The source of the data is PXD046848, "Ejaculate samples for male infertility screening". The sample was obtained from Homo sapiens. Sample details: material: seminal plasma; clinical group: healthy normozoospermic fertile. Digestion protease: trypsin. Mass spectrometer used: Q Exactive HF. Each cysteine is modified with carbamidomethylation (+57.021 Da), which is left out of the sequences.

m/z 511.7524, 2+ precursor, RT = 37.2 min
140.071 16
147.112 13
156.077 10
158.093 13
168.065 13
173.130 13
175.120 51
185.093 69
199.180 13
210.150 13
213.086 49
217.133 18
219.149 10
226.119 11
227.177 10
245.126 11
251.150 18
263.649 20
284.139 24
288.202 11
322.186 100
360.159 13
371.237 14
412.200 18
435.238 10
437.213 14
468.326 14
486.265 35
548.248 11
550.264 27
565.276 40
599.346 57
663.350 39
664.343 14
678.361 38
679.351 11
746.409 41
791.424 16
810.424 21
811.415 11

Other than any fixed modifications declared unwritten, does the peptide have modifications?
Yes, the peptide bears oxidation on M6.

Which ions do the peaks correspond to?
y1 +R (175.120), y2 +I (288.202), y3 +M(ox) (435.238), y4 +D (550.264), y5 +L (663.350), y6 +F (810.424), b2 +DP (213.086), b3 +F (360.159), y1-NH3 (158.093), y3-CH4SO (371.237), y4-CH4SO (486.265), a2 (185.093)

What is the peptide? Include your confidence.
DPFLDM(ox)IR (secure)

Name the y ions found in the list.
y1, y2, y3, y4, y5 and y6.

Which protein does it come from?
Protein WFDC9 (WFDC9, Q8NEX5), residues 29 to 36.